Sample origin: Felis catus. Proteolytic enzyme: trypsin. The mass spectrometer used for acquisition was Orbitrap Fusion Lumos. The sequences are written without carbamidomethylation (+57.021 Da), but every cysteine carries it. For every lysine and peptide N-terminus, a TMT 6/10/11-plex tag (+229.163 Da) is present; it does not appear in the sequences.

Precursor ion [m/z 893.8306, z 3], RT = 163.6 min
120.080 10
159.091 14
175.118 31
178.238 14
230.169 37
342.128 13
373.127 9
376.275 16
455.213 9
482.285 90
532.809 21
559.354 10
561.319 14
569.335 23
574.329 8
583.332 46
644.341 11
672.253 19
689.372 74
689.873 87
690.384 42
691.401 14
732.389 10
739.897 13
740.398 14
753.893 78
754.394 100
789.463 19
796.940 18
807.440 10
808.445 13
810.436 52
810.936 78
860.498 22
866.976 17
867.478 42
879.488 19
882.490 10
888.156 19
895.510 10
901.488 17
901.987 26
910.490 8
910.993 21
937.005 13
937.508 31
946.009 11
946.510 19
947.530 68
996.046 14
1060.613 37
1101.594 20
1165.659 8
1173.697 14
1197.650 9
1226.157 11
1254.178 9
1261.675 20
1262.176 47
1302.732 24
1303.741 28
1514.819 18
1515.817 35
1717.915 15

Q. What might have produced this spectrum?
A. GGFKDTTPDELLSAVMTAVLR
How sure: 99%
Other candidates: n/a

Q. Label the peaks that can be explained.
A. 120.080 Imm-F, 175.118 y1, 230.169 whole tag, 342.128 int PDE, 455.213 int PDEL, 482.285 b5 2+, 532.809 b6 2+, 559.354 y5, 574.329 b7-H2O 2+, 583.332 b7 2+, 689.372 b9 2+, 689.873 b9 2+ 13C, 753.893 b10 2+, 754.394 b10 2+ 13C, 789.463 y7, 810.436 b11 2+, 810.936 b11 2+ 13C, 860.498 y8, 866.976 b12 2+, 888.156 precursor-NH3 3+, 901.488 b13-H2O 2+, 901.987 b13-NH3 2+, 910.490 b13 2+, 937.005 b14-H2O 2+, 946.009 b14 2+, 946.510 b14 2+ 13C, 947.530 y9, 1060.613 y10, 1165.659 b7, 1173.697 y11, 1302.732 y12, 1303.741 y12 13C, 1514.819 y14

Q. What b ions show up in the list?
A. b5, b6, b7, b9, b10, b11, b12, b13 and b14.

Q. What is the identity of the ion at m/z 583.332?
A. The peak at m/z 583.332 is b7 2+: the first 7 residues (GGFKDTT), charge 2+.

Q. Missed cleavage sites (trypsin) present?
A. Cleavage did not occur after K4; the total is 1.

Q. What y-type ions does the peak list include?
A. y1, y5, y7, y8, y9, y10, y11, y12 and y14.